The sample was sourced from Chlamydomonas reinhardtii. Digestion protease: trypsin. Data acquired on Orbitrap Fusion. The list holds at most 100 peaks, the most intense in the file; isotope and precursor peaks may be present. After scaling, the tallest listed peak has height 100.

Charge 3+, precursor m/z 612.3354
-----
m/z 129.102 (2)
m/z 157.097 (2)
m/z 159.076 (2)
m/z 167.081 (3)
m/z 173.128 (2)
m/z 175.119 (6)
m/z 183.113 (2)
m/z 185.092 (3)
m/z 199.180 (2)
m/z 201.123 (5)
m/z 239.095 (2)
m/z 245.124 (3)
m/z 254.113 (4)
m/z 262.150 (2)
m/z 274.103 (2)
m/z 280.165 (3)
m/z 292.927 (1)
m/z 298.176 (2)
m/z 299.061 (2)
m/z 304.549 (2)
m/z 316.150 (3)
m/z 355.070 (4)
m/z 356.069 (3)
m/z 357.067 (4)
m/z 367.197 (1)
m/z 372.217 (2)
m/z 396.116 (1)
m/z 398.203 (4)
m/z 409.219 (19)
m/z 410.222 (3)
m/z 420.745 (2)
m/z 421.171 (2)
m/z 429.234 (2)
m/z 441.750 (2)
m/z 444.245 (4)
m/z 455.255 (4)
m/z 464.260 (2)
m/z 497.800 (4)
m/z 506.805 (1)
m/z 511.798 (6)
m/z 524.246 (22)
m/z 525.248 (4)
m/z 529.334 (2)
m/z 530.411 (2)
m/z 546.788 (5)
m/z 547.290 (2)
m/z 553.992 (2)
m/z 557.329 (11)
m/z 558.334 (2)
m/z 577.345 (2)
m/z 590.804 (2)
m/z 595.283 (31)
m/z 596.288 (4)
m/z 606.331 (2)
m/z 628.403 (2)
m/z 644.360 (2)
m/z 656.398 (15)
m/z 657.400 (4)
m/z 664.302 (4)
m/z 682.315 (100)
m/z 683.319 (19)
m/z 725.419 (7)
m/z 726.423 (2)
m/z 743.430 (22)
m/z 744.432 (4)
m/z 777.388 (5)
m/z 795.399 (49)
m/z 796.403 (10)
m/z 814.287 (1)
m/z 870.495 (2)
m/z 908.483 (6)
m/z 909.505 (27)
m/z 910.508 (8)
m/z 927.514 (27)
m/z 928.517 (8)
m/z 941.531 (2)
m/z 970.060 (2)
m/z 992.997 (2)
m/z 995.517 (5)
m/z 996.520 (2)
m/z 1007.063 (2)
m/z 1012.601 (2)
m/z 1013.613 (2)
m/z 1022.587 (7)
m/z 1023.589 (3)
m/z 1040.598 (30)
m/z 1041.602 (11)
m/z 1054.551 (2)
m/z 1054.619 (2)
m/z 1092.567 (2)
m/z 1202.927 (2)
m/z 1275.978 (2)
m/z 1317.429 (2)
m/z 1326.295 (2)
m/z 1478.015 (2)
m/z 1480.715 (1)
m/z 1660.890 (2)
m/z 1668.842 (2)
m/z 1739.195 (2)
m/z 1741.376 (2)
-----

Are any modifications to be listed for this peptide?
The answer is no.

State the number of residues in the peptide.
17 residues in total.

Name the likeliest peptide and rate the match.
KSDIIVSPSILSADFSR 0.99

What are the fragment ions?
157.097: int SP-CO
159.076: int SA
167.081: int SP-H2O
173.128: int SI-CO
175.119: y1
183.113: int SI-H2O
185.092: int SP
201.123: int SI
245.124: y2-NH3
254.113: y4-NH3++
262.150: y2
274.103: int SAD
280.165: int PSI-H2O
298.176: int PSI
316.150: int SDI
372.217: b7++
398.203: y7++
409.219: y3
410.222: y3 isotope
420.745: b8++
421.171: int SADF
429.234: int SDII
444.245: b4
455.255: b9-H2O++
464.260: b9++
511.798: b10-H2O++
524.246: y4
525.248: y4 isotope
529.334: a5
546.788: y10++
547.290: y10++ isotope
557.329: b5
558.334: b5 isotope
577.345: b11++
595.283: y5
596.288: y5 isotope
606.331: parent-H2O+++
628.403: a6
656.398: b6
657.400: b6 isotope
664.302: y6-H2O
682.315: y6
683.319: y6 isotope
725.419: b7-H2O
726.423: b7-H2O isotope
743.430: b7
744.432: b7 isotope
777.388: y7-H2O
795.399: y7
796.403: y7 isotope
908.483: y8
909.505: b9-H2O
910.508: b9-H2O isotope
927.514: b9
928.517: b9 isotope
995.517: y9
996.520: y9 isotope
1012.601: a10
1013.613: a10 isotope
1022.587: b10-H2O
1023.589: b10-H2O isotope
1040.598: b10
1041.602: b10 isotope
1092.567: y10
1660.890: b16

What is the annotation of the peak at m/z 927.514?
m/z 927.514, ion b9, the first 9 residues (KSDIIVSPS), charge 1+.

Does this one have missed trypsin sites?
Count: 1. Location: after K1.